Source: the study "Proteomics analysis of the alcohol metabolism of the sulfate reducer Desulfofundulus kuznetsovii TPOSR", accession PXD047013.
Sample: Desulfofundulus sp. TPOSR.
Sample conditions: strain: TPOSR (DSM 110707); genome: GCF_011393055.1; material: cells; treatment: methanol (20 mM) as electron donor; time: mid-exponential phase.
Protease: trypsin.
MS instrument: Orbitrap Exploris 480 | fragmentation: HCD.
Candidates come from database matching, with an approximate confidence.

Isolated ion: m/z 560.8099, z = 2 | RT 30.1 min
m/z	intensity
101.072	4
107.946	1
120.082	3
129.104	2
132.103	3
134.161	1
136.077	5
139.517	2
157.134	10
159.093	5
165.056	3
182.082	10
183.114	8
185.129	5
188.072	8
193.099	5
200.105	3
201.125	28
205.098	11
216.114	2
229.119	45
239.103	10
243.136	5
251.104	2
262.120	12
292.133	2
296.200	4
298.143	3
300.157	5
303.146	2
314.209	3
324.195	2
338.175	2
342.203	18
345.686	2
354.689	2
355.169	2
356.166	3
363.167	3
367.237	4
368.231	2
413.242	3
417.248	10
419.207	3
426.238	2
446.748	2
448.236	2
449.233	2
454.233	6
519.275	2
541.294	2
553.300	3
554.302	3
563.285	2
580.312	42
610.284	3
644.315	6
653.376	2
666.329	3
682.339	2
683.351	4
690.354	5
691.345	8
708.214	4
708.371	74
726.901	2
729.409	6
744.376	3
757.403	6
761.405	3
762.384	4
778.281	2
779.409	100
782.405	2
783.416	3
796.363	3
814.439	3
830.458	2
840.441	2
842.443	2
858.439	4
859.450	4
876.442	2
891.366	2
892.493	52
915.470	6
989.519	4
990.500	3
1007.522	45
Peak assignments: 132.103 (y1 +L) | 417.248 (y3 +RE) | 580.312 (y4 +Y) | 708.371 (y5 +Q) | 354.689 (y5++) | 779.409 (y6 +A) | 892.493 (y7 +L) | 446.748 (y7++) | 1007.522 (y8 +D) | 229.119 (b2 +LD) | 342.203 (b3 +L) | 413.242 (b4 +A) | 989.519 (b8) | 243.136 (y2-H2O) | 563.285 (y4-NH3) | 690.354 (y5-H2O) | 691.345 (y5-NH3) | 345.686 (y5-H2O++) | 761.405 (y6-H2O) | 762.384 (y6-NH3) | 990.500 (y8-NH3) | 324.195 (b3-H2O) | 201.125 (a2) | 314.209 (a3) | 157.134 (int(LA-CO)) | 185.129 (int(LA)) | 200.105 (int(AQ)) | 292.133 (int(QY)) | 300.157 (int(DLA)) | 363.167 (int(AQY)) | 448.236 (int(QYR)) | 101.072 (immonium Q) | 136.077 (immonium Y)
Possible sequences:
1. LDLAQYREL [90%]
Modified residues: none | Calculated monoisotopic mass: 1119.5924 Da | Matched intensity: 71% | Measured neutral mass: 1119.605 Da | Peptide ends: one end was not made by the enzyme | Residues the ladder does not order: R7-E8